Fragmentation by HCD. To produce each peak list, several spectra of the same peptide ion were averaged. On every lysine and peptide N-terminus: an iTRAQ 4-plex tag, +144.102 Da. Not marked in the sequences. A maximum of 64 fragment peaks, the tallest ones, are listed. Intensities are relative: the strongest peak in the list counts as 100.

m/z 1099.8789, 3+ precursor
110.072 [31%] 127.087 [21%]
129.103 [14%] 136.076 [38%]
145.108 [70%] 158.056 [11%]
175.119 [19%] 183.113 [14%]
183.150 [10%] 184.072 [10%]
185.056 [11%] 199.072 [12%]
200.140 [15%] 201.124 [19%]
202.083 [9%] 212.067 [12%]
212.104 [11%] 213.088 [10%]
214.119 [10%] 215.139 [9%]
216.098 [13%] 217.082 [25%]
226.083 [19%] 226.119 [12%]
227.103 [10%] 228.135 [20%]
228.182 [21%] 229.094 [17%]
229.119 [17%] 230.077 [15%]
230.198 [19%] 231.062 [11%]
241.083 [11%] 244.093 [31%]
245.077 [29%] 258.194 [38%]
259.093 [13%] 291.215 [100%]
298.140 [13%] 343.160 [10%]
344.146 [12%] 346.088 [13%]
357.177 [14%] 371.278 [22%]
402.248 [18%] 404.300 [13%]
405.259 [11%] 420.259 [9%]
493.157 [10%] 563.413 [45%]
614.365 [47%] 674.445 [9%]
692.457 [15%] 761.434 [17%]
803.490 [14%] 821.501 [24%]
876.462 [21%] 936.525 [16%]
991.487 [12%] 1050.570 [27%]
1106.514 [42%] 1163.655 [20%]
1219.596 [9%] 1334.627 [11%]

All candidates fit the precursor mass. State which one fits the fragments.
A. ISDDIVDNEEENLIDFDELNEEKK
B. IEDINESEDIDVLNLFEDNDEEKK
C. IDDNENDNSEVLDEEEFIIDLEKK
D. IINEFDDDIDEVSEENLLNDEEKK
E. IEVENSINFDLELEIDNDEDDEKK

Option: D; peptide: IINEFDDDIDEVSEENLLNDEEKK. The b and y ions that match come to 5 for A, 7 for B, 4 for C, 16 for D and 4 for E.

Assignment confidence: secure
Identified fragments: 145.108 intact tag; 199.072 internal-SE-H2O; 200.140 internal-IN-CO; 201.124 internal-DI-CO; 202.083 internal-ND-CO; 216.098 internal-NE-CO; 217.082 internal-SE; 226.083 internal-NE-H2O; 228.135 internal-IN; 229.119 internal-DI; 230.077 internal-ND; 230.198 a1; 231.062 internal-DD; 241.083 internal-EE-H2O; 244.093 internal-NE; 245.077 internal-DE; 258.194 b1; 259.093 internal-EE; 291.215 y1; 343.160 internal-LND; 344.146 internal-DDI; 346.088 internal-DDD; 357.177 internal-INE; 371.278 b2; 402.248 y4-H2O++; 493.157 internal-FDDD; 563.413 y2; 614.365 b4; 674.445 y3-H2O; 692.457 y3; 761.434 b5; 803.490 y4-H2O; 821.501 y4; 876.462 b6; 936.525 y5; 991.487 b7; 1050.570 y6; 1106.514 b8; 1163.655 y7; 1219.596 b9; 1334.627 b10